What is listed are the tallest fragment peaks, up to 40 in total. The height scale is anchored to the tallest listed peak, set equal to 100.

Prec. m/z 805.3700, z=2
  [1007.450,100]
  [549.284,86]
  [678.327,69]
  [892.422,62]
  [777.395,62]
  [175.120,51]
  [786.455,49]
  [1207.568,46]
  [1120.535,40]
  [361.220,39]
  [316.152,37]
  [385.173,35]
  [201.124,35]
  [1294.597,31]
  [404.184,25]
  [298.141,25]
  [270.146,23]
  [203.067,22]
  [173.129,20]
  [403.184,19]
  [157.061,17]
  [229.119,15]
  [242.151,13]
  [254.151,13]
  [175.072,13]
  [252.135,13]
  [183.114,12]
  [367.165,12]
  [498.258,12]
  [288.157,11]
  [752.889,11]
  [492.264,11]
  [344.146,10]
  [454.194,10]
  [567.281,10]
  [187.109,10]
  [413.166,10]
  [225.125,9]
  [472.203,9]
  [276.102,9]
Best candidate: SDLSSLDDVEGMSVR (0.90)
Theoretical neutral mass: 1608.7301 Da; Intensity explained: 80%; From protein: E3 ubiquitin-protein ligase RNF34 (RNF34, Q969K3); Organism: Homo sapiens; Observed mass: 1608.725 Da
Fragment assignments: 173.129: internal-LS-CO, 175.072: a2, 175.120: y1, 183.114: internal-LS-H2O, 187.109: internal-SV, 201.124: internal-LS, 203.067: b2, 229.119: internal-DL, 276.102: internal-GMS, 288.157: a3, 298.141: b3-H2O, 316.152: b3, 344.146: internal-LDD, 361.220: y3, 385.173: b4-H2O, 403.184: b4, 472.203: b5-H2O, 492.264: y4, 549.284: y5, 678.327: y6, 777.395: y7, 892.422: y8, 1007.450: y9, 1120.535: y10, 1207.568: y11, 1294.597: y12

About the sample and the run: In terms of species, the sample is from Homo sapiens. The peptide ions were fragmented by HCD.